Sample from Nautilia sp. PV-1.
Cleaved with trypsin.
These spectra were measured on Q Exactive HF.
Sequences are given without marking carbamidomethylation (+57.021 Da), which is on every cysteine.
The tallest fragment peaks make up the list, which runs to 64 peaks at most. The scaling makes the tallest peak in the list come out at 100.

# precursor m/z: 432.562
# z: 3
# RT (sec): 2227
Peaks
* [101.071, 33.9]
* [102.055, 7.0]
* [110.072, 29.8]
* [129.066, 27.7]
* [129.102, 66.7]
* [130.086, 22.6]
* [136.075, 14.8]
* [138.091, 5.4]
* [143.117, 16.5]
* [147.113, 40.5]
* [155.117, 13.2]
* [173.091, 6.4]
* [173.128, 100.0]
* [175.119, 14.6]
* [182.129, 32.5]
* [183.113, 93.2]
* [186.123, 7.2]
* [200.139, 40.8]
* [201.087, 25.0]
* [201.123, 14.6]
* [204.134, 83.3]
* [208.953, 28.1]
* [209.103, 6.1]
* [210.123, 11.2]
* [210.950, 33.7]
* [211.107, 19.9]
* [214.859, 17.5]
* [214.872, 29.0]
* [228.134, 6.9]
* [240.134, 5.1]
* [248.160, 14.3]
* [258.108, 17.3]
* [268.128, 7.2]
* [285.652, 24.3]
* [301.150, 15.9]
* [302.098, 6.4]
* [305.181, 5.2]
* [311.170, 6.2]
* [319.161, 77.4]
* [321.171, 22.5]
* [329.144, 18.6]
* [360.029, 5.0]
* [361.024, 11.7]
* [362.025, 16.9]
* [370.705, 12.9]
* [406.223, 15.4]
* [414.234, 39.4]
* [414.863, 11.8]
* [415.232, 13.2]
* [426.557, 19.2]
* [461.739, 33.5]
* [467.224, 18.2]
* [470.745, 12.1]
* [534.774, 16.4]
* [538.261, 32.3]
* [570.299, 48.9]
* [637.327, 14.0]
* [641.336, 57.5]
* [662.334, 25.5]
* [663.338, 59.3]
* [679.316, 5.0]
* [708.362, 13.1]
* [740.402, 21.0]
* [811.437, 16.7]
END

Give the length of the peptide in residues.
Residue count: 14.

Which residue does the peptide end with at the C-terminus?
Lysine (K).

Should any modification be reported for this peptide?
No reportable modification.

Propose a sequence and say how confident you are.
QVGAEAVAHGATGK, probability 0.99

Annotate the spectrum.
y1 147.113; y2 204.134; y3 305.181; y6 570.299; y6++ 285.652; y7 641.336; y7++ 321.171; y8 740.402; y8++ 370.705; y9 811.437; y9++ 406.223; y10++ 470.745; y12++ 534.774; b2 228.134; y1-H2O 129.102; y1-NH3 130.086; y2-H2O 186.123; y5-H2O 415.232; y10-H2O++ 461.739; b2-H2O 210.123; b2-NH3 211.107; b3-NH3 268.128; b5-H2O 467.224; b6-H2O 538.261; b7-H2O 637.327; b8-H2O 708.362; a1 101.071; a2 200.139; precursor-H2O+++ 426.557; int. GA 129.066; int. AT 173.091; int. AE 201.087; int. AH 209.103; int. GAE 258.108; int. GAEA 329.144; immonium E 102.055; immonium H 110.072

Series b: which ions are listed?
b2.

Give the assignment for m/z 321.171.
At m/z 321.171: y7++, corresponding to the last 7 residues (AHGATGK), charge 2+.

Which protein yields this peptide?
Argininosuccinate synthase (argG, B9LA09, Nautilia profundicola), residues 107 to 120.